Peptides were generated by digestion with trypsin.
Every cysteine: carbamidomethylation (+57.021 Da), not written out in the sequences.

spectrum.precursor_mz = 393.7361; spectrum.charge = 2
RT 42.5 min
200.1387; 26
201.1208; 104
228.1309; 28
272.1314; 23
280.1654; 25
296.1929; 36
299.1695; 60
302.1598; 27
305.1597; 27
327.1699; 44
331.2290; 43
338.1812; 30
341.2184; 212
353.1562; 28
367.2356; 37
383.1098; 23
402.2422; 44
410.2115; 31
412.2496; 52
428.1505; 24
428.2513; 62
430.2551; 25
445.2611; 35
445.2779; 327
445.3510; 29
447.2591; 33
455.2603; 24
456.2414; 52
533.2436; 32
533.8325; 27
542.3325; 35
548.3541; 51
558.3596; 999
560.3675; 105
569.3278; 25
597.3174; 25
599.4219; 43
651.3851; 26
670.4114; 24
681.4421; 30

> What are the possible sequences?
DLINLAK (strong)

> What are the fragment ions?
200.1387 -> y2-18, 201.1208 -> a2, 299.1695 -> int NLA, 331.2290 -> y3, 341.2184 -> int LIN, 428.2513 -> y4-17, 445.2779 -> y4, 456.2414 -> b4, 558.3596 -> y5, 569.3278 -> b5

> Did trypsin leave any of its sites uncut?
None were missed.